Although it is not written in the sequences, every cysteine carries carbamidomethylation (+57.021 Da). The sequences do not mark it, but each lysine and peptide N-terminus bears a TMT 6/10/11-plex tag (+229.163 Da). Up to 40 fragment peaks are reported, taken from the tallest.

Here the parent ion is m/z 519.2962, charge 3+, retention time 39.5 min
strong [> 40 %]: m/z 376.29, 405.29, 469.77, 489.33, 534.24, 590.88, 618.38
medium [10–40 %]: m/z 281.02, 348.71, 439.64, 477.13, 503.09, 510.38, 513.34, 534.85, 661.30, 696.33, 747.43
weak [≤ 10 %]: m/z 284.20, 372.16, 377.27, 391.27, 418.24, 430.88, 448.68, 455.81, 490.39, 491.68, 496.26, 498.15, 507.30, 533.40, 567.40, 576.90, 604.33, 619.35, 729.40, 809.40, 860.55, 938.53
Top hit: EHAELEELK
Est. probability: 99%
Runners-up: none
Formula: C63[13C]8H116N14[15N]2O22
Calculated mass: 1554.8659 Da
Mass error: +0.5 ppm
Bonds covered: 7 of 8
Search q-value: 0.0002
Species: Homo sapiens
Neutral mass: 1554.867 Da
Annotated peaks: b3 2+ 284.20, b4 2+ 348.71, y1 376.29, y1 isotope 377.27, b5 2+ 405.29, y5 2+ 430.88, b6 2+ 469.77, y2 489.33, y2 isotope 490.39, b2 496.26, precursor-H2O 3+ 513.34, b7 2+ 534.24, b3 567.40, b8 2+ 590.88, y3 618.38, y3 isotope 619.35, b4 696.33, y4-H2O 729.40, y4 747.43, b5 809.40, y5 860.55, b6 938.53

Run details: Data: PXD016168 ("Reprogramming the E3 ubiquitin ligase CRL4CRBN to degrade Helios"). The sample comes from Homo sapiens. Sample details: run type: fraction series; strain: Jurkat; material: cells; health: T-cell acute lymphoblastic leukemia cell line; time: 4 hours; tmt channels: vehicle (DMSO) x3, ALV1 1 µM, ALV2 1 µM; fraction: 4. enzyme=trypsin. Precursors were fragmented using CID; instrument: Orbitrap Fusion Lumos. Fragments were measured at unit resolution, so match them within 0.5 m/z.